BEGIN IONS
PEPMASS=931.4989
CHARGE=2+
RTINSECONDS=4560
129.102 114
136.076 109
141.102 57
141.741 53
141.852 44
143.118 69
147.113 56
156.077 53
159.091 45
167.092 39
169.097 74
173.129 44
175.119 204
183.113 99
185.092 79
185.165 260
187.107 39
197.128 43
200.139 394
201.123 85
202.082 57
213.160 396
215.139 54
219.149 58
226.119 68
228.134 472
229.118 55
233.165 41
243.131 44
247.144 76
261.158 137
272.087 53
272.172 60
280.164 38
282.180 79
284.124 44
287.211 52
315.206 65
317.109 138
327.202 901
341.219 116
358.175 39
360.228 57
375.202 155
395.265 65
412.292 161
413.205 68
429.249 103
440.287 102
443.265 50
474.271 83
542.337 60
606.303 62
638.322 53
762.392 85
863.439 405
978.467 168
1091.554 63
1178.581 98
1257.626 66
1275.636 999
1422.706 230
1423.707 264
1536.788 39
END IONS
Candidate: VLNIFPSIDTGVCAASVR
How sure: very strong
Lower-ranked matches: n/a
Precursor mass error: +3.5 ppm
Bond coverage: 11 of 17
Species: Escherichia coli
Fragment annotation: int(SV-18) 169.097, int(SI-28) 173.129, y(1) 175.119, int(SI-18) 183.113, int(PS) 185.092, a(2) 185.165, int(SV) 187.107, int(LN-28) 200.139, int(SI) 201.123, b(2) 213.160, int(LN) 228.134, int(ID) 229.118, int(IF-28) 233.165, int(IF) 261.158, b(3) 327.202, int(LNI) 341.219, int(NIF) 375.202, a(4) 412.292, int(PSID) 413.205, b(4) 440.287, y(6) 606.303, y(13)^2 638.322, y(8) 762.392, y(9) 863.439, y(10) 978.467, y(11) 1091.554, y(12) 1178.581, y(13)-18 1257.626, y(13) 1275.636, y(14) 1422.706, y(14) M+1 1423.707

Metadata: The sample analysed here came from Escherichia coli. Digestion was done with trypsin. Recorded with HCD fragmentation (instrument: Q Exactive).